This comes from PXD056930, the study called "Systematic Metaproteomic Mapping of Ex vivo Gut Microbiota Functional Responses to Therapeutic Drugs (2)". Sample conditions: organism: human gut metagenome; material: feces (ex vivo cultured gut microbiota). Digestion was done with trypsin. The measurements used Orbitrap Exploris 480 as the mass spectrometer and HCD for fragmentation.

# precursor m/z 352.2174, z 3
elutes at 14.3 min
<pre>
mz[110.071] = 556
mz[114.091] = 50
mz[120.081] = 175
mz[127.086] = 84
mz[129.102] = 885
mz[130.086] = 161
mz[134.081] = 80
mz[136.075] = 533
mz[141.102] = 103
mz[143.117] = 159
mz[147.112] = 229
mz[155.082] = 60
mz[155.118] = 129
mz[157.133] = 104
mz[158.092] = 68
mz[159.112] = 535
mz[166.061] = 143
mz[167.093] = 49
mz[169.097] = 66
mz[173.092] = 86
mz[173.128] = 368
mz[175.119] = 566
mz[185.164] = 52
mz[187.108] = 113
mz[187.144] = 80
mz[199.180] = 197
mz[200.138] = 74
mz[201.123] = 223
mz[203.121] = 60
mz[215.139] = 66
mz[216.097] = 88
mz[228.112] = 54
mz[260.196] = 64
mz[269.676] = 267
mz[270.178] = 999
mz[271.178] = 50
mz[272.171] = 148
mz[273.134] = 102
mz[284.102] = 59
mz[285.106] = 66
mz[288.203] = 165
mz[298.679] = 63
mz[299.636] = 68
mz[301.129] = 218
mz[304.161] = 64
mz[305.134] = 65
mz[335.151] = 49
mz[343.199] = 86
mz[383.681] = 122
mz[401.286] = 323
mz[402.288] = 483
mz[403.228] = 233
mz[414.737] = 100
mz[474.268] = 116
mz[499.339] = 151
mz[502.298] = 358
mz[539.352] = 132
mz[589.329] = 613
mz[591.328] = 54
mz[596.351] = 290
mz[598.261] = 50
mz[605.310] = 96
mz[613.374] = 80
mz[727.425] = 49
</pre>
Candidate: LLTNNPVKR
Chance of being right: 99%
Molecular formula: C46H83N15O13
Share of listed intensity explained: 17%
Bonds covered: 6 of 8
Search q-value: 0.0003
Precursor neutral mass: 1053.630 Da
Stretches of unproven order: V7-K8
Fragment ions: {"158.092": "y1-NH3", "175.119": "y1", "199.180": "a2", "298.679": "y5-NH3^2+", "402.288": "y3", "414.737": "y7^2+", "499.339": "y4", "596.351": "y5-NH3", "613.374": "y5", "727.425": "y6"}